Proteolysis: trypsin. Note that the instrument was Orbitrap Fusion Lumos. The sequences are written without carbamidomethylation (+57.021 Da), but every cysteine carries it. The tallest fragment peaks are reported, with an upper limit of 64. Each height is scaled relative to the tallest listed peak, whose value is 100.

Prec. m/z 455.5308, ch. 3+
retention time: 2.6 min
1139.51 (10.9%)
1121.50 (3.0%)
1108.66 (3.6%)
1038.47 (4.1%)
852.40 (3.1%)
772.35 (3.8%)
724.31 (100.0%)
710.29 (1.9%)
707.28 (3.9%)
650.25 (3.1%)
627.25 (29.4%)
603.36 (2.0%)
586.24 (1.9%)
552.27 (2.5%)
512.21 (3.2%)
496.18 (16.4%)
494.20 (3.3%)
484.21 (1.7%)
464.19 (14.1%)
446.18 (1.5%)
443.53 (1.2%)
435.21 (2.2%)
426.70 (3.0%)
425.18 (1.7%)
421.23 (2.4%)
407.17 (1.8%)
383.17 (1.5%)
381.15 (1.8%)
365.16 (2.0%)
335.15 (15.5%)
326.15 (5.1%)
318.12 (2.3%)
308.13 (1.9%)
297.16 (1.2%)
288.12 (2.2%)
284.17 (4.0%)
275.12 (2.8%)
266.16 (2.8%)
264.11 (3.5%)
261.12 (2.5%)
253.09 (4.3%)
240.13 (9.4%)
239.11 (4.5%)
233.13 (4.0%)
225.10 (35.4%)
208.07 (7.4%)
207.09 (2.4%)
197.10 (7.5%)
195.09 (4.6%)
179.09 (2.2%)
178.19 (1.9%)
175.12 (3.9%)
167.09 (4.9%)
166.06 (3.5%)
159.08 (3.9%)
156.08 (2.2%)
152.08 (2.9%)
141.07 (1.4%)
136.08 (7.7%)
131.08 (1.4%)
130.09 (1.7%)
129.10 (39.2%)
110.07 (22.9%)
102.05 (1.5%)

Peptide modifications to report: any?
None.

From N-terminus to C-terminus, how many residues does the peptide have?
Residue count: 11.

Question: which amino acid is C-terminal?
Lysine, K.

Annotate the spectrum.
imm(H) 110.07
y1-H2O 129.10
y1-NH3 130.09
imm(Y) 136.08
a2 225.10
b2 253.09
y2-H2O 266.16
y2 284.17
b5-H2O++ 288.12
b3 381.15
b7++ 407.17
y3 421.23
y7++ 435.21
y8-NH3++ 484.21
b4 496.18
y4 552.27
internal-PGYMH 586.24
b6 650.25
y6 772.35

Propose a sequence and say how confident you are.
HDQDPGYMHHK
Certainty: confident, 99%
Further peaks fit a co-eluting peptide: SHTGEKPYECR, charge 3, m/z 455.21; its peaks: y1 175.12, b3 326.15, y2 335.15, y3 464.19, b5 512.21, y4 627.25, y5 724.31, y6 852.40, y8 1038.47, y9 1139.51